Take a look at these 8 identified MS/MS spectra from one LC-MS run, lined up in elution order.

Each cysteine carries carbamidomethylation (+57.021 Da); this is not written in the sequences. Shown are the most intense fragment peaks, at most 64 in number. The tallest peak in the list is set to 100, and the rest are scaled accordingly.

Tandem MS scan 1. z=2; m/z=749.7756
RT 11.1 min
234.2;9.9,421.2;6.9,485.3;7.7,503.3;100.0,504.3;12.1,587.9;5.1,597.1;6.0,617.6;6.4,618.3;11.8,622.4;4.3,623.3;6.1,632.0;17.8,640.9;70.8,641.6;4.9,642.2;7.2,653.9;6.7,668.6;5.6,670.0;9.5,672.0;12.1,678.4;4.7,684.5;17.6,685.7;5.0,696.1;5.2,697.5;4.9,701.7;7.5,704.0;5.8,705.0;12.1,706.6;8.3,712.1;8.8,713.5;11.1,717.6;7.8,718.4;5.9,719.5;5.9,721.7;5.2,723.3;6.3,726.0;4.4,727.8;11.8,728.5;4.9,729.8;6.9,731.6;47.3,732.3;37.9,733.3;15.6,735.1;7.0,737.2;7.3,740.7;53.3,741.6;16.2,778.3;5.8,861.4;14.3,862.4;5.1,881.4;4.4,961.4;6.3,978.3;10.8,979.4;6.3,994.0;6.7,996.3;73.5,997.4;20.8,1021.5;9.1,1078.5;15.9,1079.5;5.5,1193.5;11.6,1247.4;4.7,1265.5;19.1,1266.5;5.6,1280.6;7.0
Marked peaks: 234.2 (y2), 421.2 (b4), 485.3 (y5-H2O), 503.3 (y5), 504.3 (y5 isotope), 618.3 (y6), 632.0 (y12-H2O^2), 640.9 (y12^2), 684.5 (y13^2), 732.3 (y7), 733.3 (y7 isotope), 740.7 (precursor-H2O^2), 861.4 (y8), 862.4 (y8 isotope), 881.4 (b8), 978.3 (b9-H2O), 996.3 (b9), 997.4 (b9 isotope), 1021.5 (y9), 1078.5 (y10), 1079.5 (y10 isotope), 1193.5 (y11), 1247.4 (b12-H2O), 1265.5 (b12), 1266.5 (b12 isotope), 1280.6 (y12)
Candidates:
- MSSN(+0.98)GCENDPGDSK, firm
Mass error: +1.2 ppm
Explained intensity: 65%
Residues the ladder does not order: P10-D12, S13-K14

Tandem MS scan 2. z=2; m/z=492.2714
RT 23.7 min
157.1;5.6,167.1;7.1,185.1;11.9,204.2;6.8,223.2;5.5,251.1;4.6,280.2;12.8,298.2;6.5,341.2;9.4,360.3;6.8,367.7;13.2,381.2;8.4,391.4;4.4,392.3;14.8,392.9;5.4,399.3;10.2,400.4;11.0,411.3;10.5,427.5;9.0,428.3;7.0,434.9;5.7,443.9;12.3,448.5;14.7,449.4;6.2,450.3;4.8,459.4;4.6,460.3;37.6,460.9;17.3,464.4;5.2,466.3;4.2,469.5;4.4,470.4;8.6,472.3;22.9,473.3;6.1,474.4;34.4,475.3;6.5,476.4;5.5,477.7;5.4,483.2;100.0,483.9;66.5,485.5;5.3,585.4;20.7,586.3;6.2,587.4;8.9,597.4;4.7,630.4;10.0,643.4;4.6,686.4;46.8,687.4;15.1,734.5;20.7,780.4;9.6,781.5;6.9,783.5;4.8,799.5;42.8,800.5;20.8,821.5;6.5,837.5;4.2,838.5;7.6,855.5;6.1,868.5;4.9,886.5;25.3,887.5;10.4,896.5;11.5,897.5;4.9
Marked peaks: 157.1 (a2), 167.1 (b2-H2O), 185.1 (b2), 204.2 (y2), 280.2 (b3-H2O), 298.2 (b3), 341.2 (y3), 381.2 (b4-H2O), 399.3 (b4), 400.4 (y7^2), 443.9 (y8^2), 472.3 (y4), 473.3 (y4 isotope), 483.2 (precursor-H2O^2), 585.4 (y5), 586.3 (y5 isotope), 643.4 (b6), 686.4 (y6), 687.4 (y6 isotope), 780.4 (b7), 799.5 (y7), 800.5 (y7 isotope), 837.5 (b8), 868.5 (y8-H2O), 886.5 (y8), 887.5 (y8 isotope)
Candidates:
- PSLTIMHGK, firm
Mass error: +1.3 ppm
Explained intensity: 52%
Residues the ladder does not order: none

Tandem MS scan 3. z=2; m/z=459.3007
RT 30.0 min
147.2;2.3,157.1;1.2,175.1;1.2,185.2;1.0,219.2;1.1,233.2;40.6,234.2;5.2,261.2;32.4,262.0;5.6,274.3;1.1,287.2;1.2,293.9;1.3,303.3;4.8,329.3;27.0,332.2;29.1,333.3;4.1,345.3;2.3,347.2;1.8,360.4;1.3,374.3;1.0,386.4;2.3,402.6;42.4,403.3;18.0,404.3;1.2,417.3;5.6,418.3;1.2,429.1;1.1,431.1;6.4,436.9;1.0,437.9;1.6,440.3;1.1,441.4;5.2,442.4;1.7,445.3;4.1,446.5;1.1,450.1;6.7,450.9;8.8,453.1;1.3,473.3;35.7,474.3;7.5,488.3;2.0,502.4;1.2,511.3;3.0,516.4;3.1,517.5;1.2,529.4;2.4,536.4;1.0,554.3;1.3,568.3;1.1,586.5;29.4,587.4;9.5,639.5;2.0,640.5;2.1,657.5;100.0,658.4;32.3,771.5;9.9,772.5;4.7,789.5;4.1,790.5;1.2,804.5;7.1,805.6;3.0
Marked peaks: 147.2 (y1), 233.2 (a2), 261.2 (b2), 303.3 (y2), 329.3 (y6^2), 332.2 (b3), 402.6 (y7^2), 417.3 (a4), 445.3 (b4), 446.5 (b4 isotope), 473.3 (y4), 474.3 (y4 isotope), 488.3 (a5), 516.4 (b5), 517.5 (b5 isotope), 586.5 (y5), 587.4 (y5 isotope), 639.5 (y6-H2O), 640.5 (y6-NH3), 657.5 (y6), 658.4 (y6 isotope), 771.5 (b7), 772.5 (b7 isotope), 804.5 (y7), 805.6 (y7 isotope)
Candidates:
- IFALAVRK, firm
Mass error: +1.1 ppm
Explained intensity: 81%
Residues the ladder does not order: none

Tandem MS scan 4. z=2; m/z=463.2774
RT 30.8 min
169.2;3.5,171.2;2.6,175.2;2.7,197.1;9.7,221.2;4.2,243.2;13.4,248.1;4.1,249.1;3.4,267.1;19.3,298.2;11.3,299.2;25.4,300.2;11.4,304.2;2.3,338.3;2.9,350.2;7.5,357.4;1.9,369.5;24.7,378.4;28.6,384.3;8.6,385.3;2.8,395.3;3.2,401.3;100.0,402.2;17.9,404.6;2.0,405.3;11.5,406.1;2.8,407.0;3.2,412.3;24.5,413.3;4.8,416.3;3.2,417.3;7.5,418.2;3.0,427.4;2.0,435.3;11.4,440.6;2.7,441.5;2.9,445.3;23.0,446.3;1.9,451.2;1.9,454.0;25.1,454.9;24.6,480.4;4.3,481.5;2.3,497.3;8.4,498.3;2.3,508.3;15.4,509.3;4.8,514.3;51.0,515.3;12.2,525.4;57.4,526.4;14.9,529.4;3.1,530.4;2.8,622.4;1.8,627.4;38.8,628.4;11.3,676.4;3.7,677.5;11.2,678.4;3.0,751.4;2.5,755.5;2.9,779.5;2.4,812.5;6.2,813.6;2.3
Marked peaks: 171.2 (b2), 175.2 (y1), 299.2 (b3), 304.2 (y2), 378.4 (y6^2), 384.3 (a4 or y3-NH3), 395.3 (b4-NH3), 401.3 (y3), 402.2 (y3 isotope), 412.3 (b4), 413.3 (b4 isotope), 497.3 (y4-NH3 or a5), 508.3 (b5-NH3), 509.3 (b5-NH3 isotope), 514.3 (y4), 515.3 (y4 isotope), 525.4 (b5), 526.4 (b5 isotope), 622.4 (b6), 627.4 (y5), 628.4 (y5 isotope), 751.4 (b7), 755.5 (y6), 812.5 (y7), 813.6 (y7 isotope)
Candidates:
- LGQLLPER, firm
Mass error: +1.1 ppm
Explained intensity: 61%
Residues the ladder does not order: none

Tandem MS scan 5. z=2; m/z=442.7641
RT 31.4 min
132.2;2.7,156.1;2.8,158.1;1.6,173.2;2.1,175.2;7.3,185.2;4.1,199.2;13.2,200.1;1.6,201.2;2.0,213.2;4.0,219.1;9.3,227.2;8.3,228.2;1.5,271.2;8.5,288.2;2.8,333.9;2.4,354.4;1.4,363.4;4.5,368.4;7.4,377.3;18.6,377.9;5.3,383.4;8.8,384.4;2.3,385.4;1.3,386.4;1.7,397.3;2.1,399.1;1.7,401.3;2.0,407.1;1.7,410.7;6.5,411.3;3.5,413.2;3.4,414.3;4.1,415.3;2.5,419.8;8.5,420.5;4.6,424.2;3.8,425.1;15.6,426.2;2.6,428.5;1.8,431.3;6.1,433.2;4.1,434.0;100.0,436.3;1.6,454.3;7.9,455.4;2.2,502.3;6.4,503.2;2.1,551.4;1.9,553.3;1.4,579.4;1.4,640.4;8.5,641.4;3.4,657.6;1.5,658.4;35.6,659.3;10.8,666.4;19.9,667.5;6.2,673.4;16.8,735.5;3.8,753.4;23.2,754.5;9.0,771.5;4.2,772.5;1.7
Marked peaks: 132.2 (y1), 199.2 (a2), 219.1 (y2), 227.2 (b2), 377.3 (b7^2 or y7-H2O^2), 383.4 (b3), 384.4 (b3 isotope), 413.2 (y4-H2O), 431.3 (y4), 434.0 (precursor-H2O^2), 454.3 (b4), 455.4 (b4 isotope), 502.3 (y5), 503.2 (y5 isotope), 551.4 (b5), 640.4 (y6-H2O), 658.4 (y6), 659.3 (y6 isotope), 666.4 (b6), 667.5 (b6 isotope), 735.5 (b7-H2O), 753.4 (b7), 771.5 (y7), 772.5 (y7 isotope)
Candidates:
- LIRAPDSL, firm
Mass error: +1.1 ppm
Explained intensity: 65%
Residues the ladder does not order: none

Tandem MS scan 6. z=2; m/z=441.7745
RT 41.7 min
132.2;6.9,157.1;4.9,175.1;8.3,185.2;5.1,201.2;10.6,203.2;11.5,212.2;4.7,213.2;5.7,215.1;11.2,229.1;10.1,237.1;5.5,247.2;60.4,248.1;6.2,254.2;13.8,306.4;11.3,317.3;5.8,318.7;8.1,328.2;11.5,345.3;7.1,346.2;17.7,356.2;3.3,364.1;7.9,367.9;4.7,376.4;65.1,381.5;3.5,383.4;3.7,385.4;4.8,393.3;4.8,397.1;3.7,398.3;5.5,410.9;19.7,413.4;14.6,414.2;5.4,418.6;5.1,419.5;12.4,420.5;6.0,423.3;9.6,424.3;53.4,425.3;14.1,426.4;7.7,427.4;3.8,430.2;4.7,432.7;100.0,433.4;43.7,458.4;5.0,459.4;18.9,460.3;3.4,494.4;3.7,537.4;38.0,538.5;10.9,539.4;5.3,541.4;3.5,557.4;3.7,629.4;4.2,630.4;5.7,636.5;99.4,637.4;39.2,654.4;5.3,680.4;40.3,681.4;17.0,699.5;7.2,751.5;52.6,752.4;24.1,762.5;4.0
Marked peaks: 132.2 (y1), 229.1 (y2-H2O), 237.1 (b2-NH3), 247.2 (y2), 254.2 (b2), 328.2 (y3-H2O), 346.2 (y3), 376.4 (b7^2), 424.3 (b4), 425.3 (b4 isotope), 432.7 (precursor-H2O^2), 459.4 (y4), 460.3 (y4 isotope), 537.4 (b5), 538.5 (b5 isotope), 629.4 (y6), 636.5 (b6), 637.4 (b6 isotope), 751.5 (b7), 752.4 (b7 isotope)
Candidates:
- RPGIIVDL, firm
Mass error: +1.1 ppm
Explained intensity: 63%
Residues the ladder does not order: R1-P2, G3-I4

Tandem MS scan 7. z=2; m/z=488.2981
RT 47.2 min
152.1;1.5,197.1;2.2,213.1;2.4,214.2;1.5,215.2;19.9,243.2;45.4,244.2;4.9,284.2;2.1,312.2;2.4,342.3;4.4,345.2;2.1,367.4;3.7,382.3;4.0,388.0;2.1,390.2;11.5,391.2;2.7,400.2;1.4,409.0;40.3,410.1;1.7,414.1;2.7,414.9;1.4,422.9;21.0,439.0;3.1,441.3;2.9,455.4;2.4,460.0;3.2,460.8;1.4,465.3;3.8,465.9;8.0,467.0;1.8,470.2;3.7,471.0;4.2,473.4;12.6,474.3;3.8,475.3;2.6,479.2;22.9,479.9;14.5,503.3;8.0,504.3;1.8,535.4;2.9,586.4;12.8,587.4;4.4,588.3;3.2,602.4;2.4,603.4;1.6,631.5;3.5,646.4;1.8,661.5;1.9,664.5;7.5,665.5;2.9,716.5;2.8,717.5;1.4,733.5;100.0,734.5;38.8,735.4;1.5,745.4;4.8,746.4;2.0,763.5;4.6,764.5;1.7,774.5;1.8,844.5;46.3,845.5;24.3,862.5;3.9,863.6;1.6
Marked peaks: 213.1 (y2-H2O), 215.2 (a2), 243.2 (b2), 345.2 (y3), 390.2 (b3), 391.2 (b3 isotope), 422.9 (b7^2 or y7-H2O^2), 455.4 (y4-H2O), 473.4 (y4), 474.3 (y4 isotope), 479.2 (precursor-H2O^2), 503.3 (b4), 504.3 (b4 isotope), 586.4 (y5), 587.4 (y5 isotope), 631.5 (b5), 716.5 (y6-NH3), 733.5 (y6), 734.5 (y6 isotope), 745.4 (b6), 746.4 (b6 isotope), 844.5 (b7), 862.5 (y7), 863.6 (y7 isotope)
Candidates:
- LEFLKNVL, firm
Mass error: +1.6 ppm
Explained intensity: 67%
Residues the ladder does not order: none

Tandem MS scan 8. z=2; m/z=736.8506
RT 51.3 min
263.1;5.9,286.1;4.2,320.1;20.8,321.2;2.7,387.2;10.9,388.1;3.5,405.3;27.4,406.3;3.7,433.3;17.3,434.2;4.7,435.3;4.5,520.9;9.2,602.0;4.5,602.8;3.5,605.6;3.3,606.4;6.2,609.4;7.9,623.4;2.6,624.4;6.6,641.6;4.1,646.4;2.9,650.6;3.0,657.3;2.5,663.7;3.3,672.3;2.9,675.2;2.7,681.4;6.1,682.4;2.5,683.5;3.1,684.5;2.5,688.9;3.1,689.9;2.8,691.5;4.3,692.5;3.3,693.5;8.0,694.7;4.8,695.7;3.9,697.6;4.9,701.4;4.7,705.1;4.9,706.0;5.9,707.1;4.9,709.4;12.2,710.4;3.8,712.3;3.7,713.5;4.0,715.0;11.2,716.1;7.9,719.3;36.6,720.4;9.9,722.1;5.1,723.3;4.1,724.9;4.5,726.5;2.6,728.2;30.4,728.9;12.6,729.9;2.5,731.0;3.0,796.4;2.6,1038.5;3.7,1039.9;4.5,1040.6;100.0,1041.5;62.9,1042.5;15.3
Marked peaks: 263.1 (b2), 320.1 (b3), 405.3 (a4), 433.3 (b4), 434.2 (b4 isotope), 435.3 (y4), 520.9 (y9^2), 681.4 (y6), 682.4 (y6 isotope), 728.2 (precursor-H2O^2), 796.4 (y7), 1038.5 (b9), 1040.6 (y9), 1041.5 (y9 isotope)
Candidates:
- FDGLPFDFVGACK, good
Mass error: +4.1 ppm
Explained intensity: 51%
Residues the ladder does not order: F1-D2, P5-F6, F8-V9, G10-K13

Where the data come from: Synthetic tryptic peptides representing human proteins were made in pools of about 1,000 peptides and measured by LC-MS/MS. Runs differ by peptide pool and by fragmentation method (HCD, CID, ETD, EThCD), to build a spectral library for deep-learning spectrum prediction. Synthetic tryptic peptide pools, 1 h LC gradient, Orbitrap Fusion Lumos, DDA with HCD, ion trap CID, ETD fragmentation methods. The sample: run type: standard; material: synthetic tryptic peptide pool. MS/MS fragmentation: CID. Fragment m/z values are accurate only to about 0.5. The peptides are synthetic standards.